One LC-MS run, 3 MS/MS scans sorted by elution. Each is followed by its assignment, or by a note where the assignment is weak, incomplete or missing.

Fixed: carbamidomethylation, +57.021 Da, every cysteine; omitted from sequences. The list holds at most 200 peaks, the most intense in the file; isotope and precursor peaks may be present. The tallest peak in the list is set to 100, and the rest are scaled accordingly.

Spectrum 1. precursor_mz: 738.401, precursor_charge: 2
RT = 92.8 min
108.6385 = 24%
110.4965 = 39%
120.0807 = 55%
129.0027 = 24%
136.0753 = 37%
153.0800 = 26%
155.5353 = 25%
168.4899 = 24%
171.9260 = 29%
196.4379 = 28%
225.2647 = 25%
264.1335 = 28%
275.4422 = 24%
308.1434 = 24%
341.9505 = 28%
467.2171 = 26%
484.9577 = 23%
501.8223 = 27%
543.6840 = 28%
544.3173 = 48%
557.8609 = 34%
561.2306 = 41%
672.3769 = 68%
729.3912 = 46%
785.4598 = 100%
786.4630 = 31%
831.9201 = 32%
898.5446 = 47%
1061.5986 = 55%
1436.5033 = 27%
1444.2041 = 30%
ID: QGTQYLLQAAGLGR, 0.90
Elemental formula: C64H106N20O20 | Bond coverage: 5 of 13 | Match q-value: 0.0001 | Neutral mass: 1474.787 Da | Order not fixed by the main ion series: Q1-Q4, A9-R14
Explained peaks:
| m/z | ion |
|---|---|
| 136.0753 | immonium Y |
| 544.3173 | y6 |
| 561.2306 | b5-NH3 |
| 672.3769 | y7 |
| 729.3912 | parent-H2O^2 |
| 785.4598 | y8 |
| 786.4630 | y8 isotope |
| 898.5446 | y9 |
| 1061.5986 | y10 |

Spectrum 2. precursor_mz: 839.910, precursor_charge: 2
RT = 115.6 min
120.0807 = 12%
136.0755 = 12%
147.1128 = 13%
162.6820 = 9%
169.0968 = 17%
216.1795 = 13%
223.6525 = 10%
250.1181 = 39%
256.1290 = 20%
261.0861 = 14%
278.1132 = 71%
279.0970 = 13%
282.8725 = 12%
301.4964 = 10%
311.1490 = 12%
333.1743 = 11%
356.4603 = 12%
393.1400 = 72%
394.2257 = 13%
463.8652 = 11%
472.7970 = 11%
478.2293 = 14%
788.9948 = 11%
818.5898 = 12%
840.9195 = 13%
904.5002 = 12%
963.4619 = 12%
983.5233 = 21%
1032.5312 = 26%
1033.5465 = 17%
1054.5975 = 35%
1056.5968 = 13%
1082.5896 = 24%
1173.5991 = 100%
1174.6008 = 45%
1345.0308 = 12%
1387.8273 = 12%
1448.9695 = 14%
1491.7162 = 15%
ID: NYDLPGDVLSEELSK, 0.90
Elemental formula: C73H115N17O28 | Bond coverage: 5 of 14 | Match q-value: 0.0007 | Neutral mass: 1677.805 Da | Order not fixed by the main ion series: N1-Y2, P5-D7, V8-S14
Explained peaks:
| m/z | ion |
|---|---|
| 136.0755 | immonium Y |
| 147.1128 | y1 |
| 250.1181 | a2 |
| 261.0861 | b2-NH3 |
| 278.1132 | b2 |
| 279.0970 | int. YD |
| 393.1400 | b3 |
| 904.5002 | y8 |
| 1173.5991 | y11 |
| 1174.6008 | y11 isotope |

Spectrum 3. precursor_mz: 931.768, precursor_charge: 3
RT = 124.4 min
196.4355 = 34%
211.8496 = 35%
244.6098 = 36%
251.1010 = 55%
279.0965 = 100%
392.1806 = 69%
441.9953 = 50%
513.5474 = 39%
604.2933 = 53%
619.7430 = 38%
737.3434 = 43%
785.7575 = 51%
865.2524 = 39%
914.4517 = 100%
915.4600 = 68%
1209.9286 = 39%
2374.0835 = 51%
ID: DYLACSTDLQEVLQQDPNVQEAEK, 0.60
Neutral mass: 2792.282 Da
Explained peaks:
| m/z | ion |
|---|---|
| 251.1010 | a2 |
| 279.0965 | b2 |
| 392.1806 | b3 |
| 604.2933 | y5 |
| 914.4517 | y8 |
| 915.4600 | y8 isotope |

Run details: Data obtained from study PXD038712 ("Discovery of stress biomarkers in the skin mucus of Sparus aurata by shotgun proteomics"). The sample was prepared from Sparus aurata. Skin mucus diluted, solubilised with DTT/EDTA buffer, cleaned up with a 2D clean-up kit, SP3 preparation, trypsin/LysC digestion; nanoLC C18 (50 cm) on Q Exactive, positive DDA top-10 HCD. Sample conditions: material: skin mucus; treatment: hypoxia. Protein digestion was performed with trypsin. Measurements were performed with Q Exactive as the instrument.